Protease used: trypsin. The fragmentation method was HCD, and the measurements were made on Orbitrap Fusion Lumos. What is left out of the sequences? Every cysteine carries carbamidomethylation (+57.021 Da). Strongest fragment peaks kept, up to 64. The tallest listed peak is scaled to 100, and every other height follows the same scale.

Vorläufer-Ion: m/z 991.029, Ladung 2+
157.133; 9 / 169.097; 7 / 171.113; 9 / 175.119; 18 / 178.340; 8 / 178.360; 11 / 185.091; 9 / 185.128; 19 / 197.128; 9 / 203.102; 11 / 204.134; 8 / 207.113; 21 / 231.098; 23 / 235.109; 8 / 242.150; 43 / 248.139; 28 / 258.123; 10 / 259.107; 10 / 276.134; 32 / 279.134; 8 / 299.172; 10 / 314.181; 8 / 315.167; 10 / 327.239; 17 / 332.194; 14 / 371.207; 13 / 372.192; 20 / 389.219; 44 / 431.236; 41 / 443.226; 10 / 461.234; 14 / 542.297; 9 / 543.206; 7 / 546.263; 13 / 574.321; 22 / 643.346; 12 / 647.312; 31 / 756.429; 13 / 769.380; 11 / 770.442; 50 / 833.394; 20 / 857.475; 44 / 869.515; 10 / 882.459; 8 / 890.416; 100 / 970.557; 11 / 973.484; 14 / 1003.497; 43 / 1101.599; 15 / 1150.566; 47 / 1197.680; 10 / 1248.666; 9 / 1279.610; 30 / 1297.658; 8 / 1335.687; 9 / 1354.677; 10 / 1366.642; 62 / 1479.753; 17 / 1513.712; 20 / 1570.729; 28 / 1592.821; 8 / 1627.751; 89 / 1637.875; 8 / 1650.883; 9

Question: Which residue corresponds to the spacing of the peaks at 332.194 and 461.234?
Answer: Observed difference: 129.040. Matching residue: glutamate (E). Residue mass: 129.043.

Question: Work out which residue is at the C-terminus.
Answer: Residue: lysine (K).

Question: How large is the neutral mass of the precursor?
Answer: Multiplying (m/z − 1.00728) by 2 gives a neutral mass of 1980.043 Da.

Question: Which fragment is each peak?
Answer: [(204.134, "y2"), (248.139, "a2"), (258.123, "b2-H2O"), (259.107, "b2-NH3"), (276.134, "b2"), (314.181, "y3-H2O"), (315.167, "y3-NH3"), (332.194, "y3"), (371.207, "b3-H2O"), (372.192, "b3-NH3"), (389.219, "b3"), (443.226, "y4-H2O"), (461.234, "y4"), (542.297, "b5-NH3"), (574.321, "y5"), (770.442, "y7"), (857.475, "y8"), (970.557, "y9"), (1101.599, "y10"), (1248.666, "y11"), (1335.687, "y12"), (1479.753, "y14")]

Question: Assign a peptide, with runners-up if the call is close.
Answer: QFLLGSSFMISPVLEQGK (99%)
Another precursor seems to contribute: LAGIGGFSEFLGWTDQQR, 2+, precursor 991.49. Ions: y1 175.119, b2 185.128, b3 242.150, y3 431.236, y4 546.263, y5 647.312, y6 833.394, y7 890.416, y8 1003.497, y9 1150.566, y10 1279.610, y11 1366.642, y12 1513.712, y13 1570.729, y14 1627.751